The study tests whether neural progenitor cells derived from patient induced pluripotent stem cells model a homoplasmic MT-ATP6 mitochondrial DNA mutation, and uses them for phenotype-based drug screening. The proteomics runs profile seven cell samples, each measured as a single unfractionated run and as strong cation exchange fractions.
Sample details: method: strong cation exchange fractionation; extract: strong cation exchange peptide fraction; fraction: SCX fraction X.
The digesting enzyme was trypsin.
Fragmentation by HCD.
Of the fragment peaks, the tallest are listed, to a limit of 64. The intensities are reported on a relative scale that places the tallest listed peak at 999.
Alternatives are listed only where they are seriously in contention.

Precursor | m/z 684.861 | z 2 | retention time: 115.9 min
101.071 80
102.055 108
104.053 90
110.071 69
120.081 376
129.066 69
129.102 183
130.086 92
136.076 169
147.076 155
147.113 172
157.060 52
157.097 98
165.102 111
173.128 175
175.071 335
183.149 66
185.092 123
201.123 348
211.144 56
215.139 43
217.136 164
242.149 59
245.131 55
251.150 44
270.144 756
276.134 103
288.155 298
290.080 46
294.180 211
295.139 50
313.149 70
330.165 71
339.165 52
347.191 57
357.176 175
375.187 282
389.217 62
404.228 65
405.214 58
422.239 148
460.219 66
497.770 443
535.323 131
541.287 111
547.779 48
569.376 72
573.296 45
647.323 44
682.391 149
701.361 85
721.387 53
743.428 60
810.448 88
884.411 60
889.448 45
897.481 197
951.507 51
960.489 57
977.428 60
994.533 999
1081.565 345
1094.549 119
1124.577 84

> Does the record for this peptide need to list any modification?
No, nothing to report.

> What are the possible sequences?
SSLSPSQFLQFK
Estimated confidence: 0.99

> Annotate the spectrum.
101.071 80 Imm-Q
102.055 108 n/a
104.053 90 n/a
110.071 69 n/a
120.081 376 Imm-F
129.066 69 n/a
129.102 183 y1-H2O+
130.086 92 y1-NH3+
136.076 169 n/a
147.076 155 a2+
147.113 172 y1+
157.060 52 b2-H2O+
157.097 98 int. SP-CO
165.102 111 n/a
173.128 175 int. SL-CO
175.071 335 b2+
183.149 66 n/a
185.092 123 int. SP
201.123 348 int. SL
211.144 56 n/a
215.139 43 n/a
217.136 164 n/a
242.149 59 int. LQ
245.131 55 n/a
251.150 44 n/a
270.144 756 b3-H2O+
276.134 103 int. QF
288.155 298 b3+
290.080 46 n/a
294.180 211 y2+
295.139 50 int. PSQ-H2O
313.149 70 int. PSQ
330.165 71 n/a
339.165 52 n/a
347.191 57 a4+
357.176 175 b4-H2O+
375.187 282 b4+
389.217 62 int. QFL
404.228 65 y3-H2O+
405.214 58 y3-NH3+
422.239 148 y3+
460.219 66 int. PSQF
497.770 443 y8++
535.323 131 y4+
541.287 111 y9++
547.779 48 n/a
569.376 72 n/a
573.296 45 n/a
647.323 44 n/a
682.391 149 y5+
701.361 85 int. PSQFLQ
721.387 53 n/a
743.428 60 n/a
810.448 88 y6+
884.411 60 n/a
889.448 45 n/a
897.481 197 y7+
951.507 51 n/a
960.489 57 n/a
977.428 60 n/a
994.533 999 y8+
1081.565 345 y9+
1094.549 119 n/a
1124.577 84 n/a

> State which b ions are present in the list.
b2, b3 and b4.

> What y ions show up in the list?
y1, y2, y3, y4, y5, y6, y7, y8 and y9.

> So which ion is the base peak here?
At m/z 994.533 the ion is y8+, which denotes the last 8 residues (PSQFLQFK), charge 1+.

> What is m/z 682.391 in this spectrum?
m/z 682.391 = y5+; the last 5 residues (FLQFK), charge 1+.